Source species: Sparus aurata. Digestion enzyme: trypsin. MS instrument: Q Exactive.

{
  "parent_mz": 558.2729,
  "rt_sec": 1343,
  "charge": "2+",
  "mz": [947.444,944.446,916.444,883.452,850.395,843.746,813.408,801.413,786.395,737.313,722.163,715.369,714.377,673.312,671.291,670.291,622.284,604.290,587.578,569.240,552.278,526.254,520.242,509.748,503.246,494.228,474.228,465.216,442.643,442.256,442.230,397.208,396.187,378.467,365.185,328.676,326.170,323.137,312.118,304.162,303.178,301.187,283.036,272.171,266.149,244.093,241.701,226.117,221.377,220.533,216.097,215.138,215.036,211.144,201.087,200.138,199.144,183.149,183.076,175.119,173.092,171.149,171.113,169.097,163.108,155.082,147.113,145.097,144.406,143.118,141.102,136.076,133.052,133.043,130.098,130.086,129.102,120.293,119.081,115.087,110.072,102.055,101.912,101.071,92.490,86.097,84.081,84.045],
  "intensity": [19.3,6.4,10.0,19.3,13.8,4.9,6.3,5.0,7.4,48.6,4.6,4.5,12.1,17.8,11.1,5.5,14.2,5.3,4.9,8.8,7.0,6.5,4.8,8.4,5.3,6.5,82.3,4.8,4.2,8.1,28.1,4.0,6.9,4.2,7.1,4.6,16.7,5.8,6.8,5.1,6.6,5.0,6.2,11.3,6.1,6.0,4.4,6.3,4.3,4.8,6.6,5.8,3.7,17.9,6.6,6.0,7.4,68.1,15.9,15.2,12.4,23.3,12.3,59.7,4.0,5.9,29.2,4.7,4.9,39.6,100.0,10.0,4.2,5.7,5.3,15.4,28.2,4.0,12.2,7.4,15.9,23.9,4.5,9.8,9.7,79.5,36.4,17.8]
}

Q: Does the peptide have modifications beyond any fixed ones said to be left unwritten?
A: Yes, this peptide has oxidation on M8.

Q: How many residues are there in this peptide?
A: It has 10 residues.

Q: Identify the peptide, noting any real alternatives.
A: PAPIDQEM[Oxidation]AK (secure, 99%)

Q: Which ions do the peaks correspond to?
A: 84.045 is imm(E-H2O) | 84.081 is imm(K-NH3) | 86.097 is imm(L/I) | 101.071 is imm(Q) | 102.055 is imm(E) | 129.102 is y1-H2O | 130.086 is y1-NH3 | 141.102 is a2 | 147.113 is y1 | 169.097 is b2 | 200.138 is y2-H2O | 266.149 is b3 | 301.187 is y3-CH4SO | 326.170 is PID internal | 365.185 is y3 | 397.208 is APID internal | 442.230 is y8-CH4SO++ | 474.228 is y8++ | 494.228 is y4 | 509.748 is y9++ | 622.284 is y5 | 673.312 is y6-CH4SO | 737.313 is y6 | 786.395 is y7-CH4SO | 850.395 is y7 | 883.452 is y8-CH4SO | 947.444 is y8

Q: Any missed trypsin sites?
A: There are none.

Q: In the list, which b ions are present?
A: b2 and b3.

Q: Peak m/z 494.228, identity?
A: mz=494.228; ion=y4; description=the last 4 residues (EMAK), charge 1+

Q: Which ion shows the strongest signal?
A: The peak at m/z 141.102 is the ion a2, which here means the first 2 residues (PA), charge 1+, minus CO.